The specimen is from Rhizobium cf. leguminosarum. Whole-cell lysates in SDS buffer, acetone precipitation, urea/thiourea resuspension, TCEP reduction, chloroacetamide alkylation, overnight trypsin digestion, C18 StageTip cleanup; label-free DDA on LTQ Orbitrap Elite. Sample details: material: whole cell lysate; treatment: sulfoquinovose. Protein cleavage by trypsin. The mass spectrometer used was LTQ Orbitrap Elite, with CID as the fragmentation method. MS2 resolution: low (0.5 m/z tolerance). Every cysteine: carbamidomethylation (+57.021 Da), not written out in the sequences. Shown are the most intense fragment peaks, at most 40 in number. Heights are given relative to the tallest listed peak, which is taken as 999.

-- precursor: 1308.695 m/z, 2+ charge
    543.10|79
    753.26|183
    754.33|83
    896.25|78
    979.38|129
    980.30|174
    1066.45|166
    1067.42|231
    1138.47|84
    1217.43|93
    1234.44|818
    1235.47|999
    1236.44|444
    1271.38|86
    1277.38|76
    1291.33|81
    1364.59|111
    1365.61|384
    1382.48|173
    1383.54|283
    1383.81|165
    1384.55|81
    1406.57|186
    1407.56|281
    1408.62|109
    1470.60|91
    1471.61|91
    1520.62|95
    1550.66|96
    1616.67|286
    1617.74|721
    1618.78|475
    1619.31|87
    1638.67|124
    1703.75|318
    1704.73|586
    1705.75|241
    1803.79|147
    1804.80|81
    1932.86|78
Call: LTELLDEVSPITAPASPEPLPSPSR, toss-up, 45%; else LTEILDEVSPITAPASPEPLPSPSR, toss-up, 45%
Observed mass: 2615.375 Da
Fragment ions under the best match: 543.10 y5 | 753.26 y7 | 754.33 y7+i | 896.25 b8-NH3 | 979.38 y9 | 1066.45 y10 | 1217.43 y12-NH3 | 1234.44 y12 | 1364.59 b13-H2O | 1382.48 b13 | 1406.57 y14 | 1550.66 b15 | 1616.67 y16 | 1703.75 y17 | 1932.86 a19